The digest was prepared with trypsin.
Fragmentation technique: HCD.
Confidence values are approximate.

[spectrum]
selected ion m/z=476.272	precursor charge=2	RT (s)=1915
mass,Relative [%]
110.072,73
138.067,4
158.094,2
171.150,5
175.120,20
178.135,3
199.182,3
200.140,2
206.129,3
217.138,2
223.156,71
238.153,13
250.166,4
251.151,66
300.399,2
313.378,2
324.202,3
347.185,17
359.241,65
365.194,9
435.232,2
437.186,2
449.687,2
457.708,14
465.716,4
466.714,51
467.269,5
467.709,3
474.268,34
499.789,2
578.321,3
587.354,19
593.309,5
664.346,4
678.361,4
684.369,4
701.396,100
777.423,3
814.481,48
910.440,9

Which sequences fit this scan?
HLNIN[Deamidated]AIR (0.99)

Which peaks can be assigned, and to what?
110.07 is imm(H), 158.09 is y1-NH3, 175.12 is y1, 223.16 is a2, 251.15 is b2, 347.19 is b3-H2O, 359.24 is y3, 365.19 is b3, 467.27 is parent-H2O(2+), 474.27 is y4, 587.35 is y5, 593.31 is b5, 664.35 is b6, 684.37 is y6-NH3, 701.40 is y6, 777.42 is b7, 814.48 is y7

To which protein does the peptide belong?
Leucine-rich repeat and immunoglobulin-like domain-containing nogo receptor-interacting protein 1 (LINGO1, Q96FE5), residues 224 to 231.

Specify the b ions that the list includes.
b2, b3, b5, b6 and b7.